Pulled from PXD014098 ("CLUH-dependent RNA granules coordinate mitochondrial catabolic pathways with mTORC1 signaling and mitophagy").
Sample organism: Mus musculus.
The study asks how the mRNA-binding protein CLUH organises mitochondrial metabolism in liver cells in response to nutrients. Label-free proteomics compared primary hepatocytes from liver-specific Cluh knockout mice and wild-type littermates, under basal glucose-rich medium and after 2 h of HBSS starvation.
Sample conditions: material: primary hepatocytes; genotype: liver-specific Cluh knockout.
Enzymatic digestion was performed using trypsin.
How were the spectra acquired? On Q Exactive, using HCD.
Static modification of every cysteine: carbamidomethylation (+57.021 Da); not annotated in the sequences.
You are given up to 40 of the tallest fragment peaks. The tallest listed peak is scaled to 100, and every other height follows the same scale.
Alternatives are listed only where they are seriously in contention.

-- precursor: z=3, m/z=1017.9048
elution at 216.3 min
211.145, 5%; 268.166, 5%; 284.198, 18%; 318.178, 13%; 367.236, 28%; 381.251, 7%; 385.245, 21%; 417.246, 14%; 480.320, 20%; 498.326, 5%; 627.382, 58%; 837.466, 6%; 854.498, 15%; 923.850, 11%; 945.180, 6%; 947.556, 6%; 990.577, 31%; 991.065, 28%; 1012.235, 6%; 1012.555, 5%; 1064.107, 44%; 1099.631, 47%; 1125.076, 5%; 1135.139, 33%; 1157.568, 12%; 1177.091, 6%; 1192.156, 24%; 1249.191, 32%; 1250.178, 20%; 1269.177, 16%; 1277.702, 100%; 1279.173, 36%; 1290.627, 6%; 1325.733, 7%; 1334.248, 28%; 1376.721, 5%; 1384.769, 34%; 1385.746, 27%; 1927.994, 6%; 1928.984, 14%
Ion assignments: internal IP (211.145); internal GIP (268.166); b(3) (284.198); y(3) (318.178); b(4)-H2O (367.236); internal GIPI (381.251); b(4) (385.245); y(4) (417.246); b(5)-H2O (480.320); b(5) (498.326); y(6) (627.382); y(9) (854.498); y(19) 2+ (990.577); precursor-NH3 3+ (1012.235); y(20) 2+ (1064.107); y(21) 2+ (1099.631); y(22) 2+ (1135.139); y(23) 2+ (1192.156); y(24) 2+ (1249.191); y(25)-NH3 2+ (1269.177); y(25) 2+ (1277.702); y(26)-NH3 2+ (1325.733); y(26) 2+ (1334.248); y(27) 2+ (1384.769)
Sequence: ALVTLGNNAAFSTNQAIIRELGGIPIVGNK [90%]
Mods: none
Molecular formula: C135H227N39O41
Precursor mass error: +1.6 ppm
Intensity explained: 75%
Bonds covered: 13 of 29
Protein match: Armadillo repeat-containing protein 10 (Armc10, Q9D0L7)
Protein positions: 80-109
Protein's organism: Mus musculus
Neutral mass: 3050.693 Da
Order not fixed by the main ion series: A1-V3, S12-L21, G22-I24, P25-I26, G28-K30